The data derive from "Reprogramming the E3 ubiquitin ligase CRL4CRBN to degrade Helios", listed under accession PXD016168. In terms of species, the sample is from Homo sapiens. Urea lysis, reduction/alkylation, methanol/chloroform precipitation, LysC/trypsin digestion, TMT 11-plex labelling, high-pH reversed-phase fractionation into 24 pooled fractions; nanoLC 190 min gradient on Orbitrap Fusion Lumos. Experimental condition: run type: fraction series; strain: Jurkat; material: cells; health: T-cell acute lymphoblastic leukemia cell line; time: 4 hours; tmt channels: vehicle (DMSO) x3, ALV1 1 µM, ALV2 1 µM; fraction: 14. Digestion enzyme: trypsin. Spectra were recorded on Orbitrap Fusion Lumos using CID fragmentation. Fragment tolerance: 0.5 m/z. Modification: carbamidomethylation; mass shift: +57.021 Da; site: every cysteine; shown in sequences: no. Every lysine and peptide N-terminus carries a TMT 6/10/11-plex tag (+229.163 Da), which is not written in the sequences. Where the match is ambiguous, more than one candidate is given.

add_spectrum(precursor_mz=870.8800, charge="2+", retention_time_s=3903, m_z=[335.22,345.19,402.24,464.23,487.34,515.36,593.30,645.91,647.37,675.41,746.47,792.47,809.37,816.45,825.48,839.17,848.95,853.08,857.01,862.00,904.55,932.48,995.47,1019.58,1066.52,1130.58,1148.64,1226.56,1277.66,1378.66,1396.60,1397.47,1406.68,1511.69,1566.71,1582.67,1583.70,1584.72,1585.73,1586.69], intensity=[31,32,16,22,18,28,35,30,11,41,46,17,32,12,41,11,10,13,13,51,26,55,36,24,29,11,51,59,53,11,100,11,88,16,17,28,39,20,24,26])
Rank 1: DGLCAWSEEECR - firm
Modifications: only the fixed ones; Mass error: +0.5 ppm; Explained intensity: 76%; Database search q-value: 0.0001; Organism: Homo sapiens
Matched peaks: y2 at 335.22, b1 at 345.19, b2 at 402.24, y3 at 464.23, a3 at 487.34, b3 at 515.36, y4 at 593.30, a4 at 647.37, b4 at 675.41, b5 at 746.47, y6 at 809.37, precursor-H2O 2+ at 862.00, a6 at 904.55, b6 at 932.48, y7 at 995.47, b7 at 1019.58, y8 at 1066.52, b8-H2O at 1130.58, b8 at 1148.64, y9 at 1226.56, b9 at 1277.66, y11-H2O or a10 at 1378.66, y11 at 1396.60, y11 iso1 at 1397.47, b10 at 1406.68, b11 at 1566.71